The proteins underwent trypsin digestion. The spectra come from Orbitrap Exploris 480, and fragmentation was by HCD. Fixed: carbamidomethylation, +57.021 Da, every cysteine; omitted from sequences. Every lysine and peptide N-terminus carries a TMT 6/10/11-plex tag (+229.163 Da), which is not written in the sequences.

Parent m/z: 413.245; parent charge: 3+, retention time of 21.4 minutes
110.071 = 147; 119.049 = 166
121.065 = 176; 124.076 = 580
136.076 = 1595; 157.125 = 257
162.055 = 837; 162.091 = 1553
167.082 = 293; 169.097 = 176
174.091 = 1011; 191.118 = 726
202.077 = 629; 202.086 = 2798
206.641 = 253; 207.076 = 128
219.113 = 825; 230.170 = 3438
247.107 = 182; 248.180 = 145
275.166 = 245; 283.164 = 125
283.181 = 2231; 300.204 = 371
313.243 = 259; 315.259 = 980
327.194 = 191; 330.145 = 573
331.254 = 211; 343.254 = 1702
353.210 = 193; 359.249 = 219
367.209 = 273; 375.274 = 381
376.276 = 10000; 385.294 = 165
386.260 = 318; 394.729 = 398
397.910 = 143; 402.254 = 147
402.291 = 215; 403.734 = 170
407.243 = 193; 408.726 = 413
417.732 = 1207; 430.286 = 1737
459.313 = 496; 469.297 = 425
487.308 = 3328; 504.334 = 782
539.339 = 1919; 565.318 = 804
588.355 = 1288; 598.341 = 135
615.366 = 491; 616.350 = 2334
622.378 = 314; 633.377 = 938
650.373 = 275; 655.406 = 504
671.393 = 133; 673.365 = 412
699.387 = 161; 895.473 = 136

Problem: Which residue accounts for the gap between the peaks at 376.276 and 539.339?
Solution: The two peaks differ by 163.063; this matches tyrosine (Y), residue mass 163.063.

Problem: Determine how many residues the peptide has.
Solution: The peptide has 7 residues.

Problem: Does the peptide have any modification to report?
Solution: Reportable modification: yes; dehydration on T5.

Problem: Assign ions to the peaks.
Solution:
- 136.076: immonium Y
- 219.113: T[-18.0106]Y-CO internal
- 230.170: intact tag
- 247.107: T[-18.0106]Y internal
- 315.259: a1
- 343.254: b1
- 359.249: y1-NH3
- 367.209: y4-H2O++
- 376.276: y1
- 402.291: a2
- 407.243: parent-H2O+++
- 430.286: b2
- 459.313: a3
- 469.297: b3-H2O
- 487.308: b3
- 539.339: y2
- 588.355: a4
- 598.341: b4-H2O
- 616.350: b4
- 622.378: y3
- 671.393: a5
- 699.387: b5
- 895.473: y6

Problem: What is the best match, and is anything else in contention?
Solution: ISGET[-18.0106]YK 0.90

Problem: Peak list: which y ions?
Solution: y1, y2, y3 and y6.

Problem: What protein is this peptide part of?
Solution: Hydrogenase (EG352_15725, A0A1Z3W6N2, Chryseobacterium indologenes), residues 451 to 457 (not unique: other genes encoding it, 3).

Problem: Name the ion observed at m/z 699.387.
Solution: At m/z 699.387 the ion is b5, which denotes the first 5 residues (ISGET), charge 1+.

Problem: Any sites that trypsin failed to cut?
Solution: It has none.